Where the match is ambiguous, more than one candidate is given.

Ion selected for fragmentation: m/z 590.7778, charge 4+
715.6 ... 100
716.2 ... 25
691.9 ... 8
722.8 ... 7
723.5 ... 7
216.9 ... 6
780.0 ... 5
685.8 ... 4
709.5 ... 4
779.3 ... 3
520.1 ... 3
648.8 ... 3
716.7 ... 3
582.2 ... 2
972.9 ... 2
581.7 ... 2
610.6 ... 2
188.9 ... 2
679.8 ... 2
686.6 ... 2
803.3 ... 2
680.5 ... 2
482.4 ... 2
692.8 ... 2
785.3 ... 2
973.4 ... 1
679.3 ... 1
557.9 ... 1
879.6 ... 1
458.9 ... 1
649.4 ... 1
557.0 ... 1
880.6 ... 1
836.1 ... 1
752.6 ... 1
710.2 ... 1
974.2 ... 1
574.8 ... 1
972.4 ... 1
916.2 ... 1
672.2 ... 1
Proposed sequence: SEAEDASLLSFM[Oxidation]QGYMKHATK
Confidence in the match: likely
Competing matches: SEAEDASLLSFMQGYM[Oxidation]KHATK - unlikely
Same sequence; the site is what is uncertain.
Peaks accounted for for the first candidate: y12^2 at 722.8, y13^2 at 779.3, y13^3 at 520.1, y17^2 at 972.9, y17^3 at 648.8, y18^3 at 691.9, b2 at 216.9, y6 or y19^3 at 715.6

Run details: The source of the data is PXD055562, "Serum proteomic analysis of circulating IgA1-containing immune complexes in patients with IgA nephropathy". The specimen is from Homo sapiens. The protein sample was treated with trypsin for digestion. Mass spectrometer used: LTQ Orbitrap Velos. The fragment scans are low resolution (about ±0.5 m/z).